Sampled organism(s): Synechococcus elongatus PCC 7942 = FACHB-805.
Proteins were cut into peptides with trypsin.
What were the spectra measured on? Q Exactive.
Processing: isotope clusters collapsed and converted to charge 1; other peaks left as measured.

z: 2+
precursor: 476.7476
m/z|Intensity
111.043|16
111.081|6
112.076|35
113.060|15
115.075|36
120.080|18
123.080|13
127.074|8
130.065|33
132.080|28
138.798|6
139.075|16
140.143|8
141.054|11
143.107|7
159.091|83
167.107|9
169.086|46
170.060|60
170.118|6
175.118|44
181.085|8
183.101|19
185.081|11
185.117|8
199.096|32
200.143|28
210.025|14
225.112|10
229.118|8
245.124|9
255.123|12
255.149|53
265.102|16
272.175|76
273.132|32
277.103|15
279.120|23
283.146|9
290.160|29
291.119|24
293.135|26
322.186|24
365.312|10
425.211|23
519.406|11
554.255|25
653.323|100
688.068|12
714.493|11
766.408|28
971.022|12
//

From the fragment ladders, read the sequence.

The precursor ion (m/z 476.7476, charge 2+) has a neutral mass of 951.481 Da.

y ions: C-terminus first, starting mass water plus a proton (19.018):
y1 175.118: +156.100 = R
y3 425.211: +250.093 = a gap, perhaps S + Y
y4 554.255: +129.044 = tentatively E
y5 653.323: +99.068 = V
y6 766.408: +113.085 = L/I
Going from the last y ion to the whole peptide (MH+): 186.08 = W

That gives WLV{129.044}{250.093}R; these steps do not settle the rest. Any L could be I.

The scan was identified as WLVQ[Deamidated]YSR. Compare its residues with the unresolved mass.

Q[Deamidated] weighs 129.043, for the gap of 129.044.
YS weighs 250.095, for the gap of 250.093.
Calculated mass 951.481 Da; observed 951.481 Da.

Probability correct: 0.99
Assigned peaks: y1 +R (175.118); y3 +YS (425.211); y4 +Q[Deamidated] (554.255); y5 +V (653.323); y6 +L (766.408); y2-NH3 (245.124); a2 (272.175); imm W (159.091)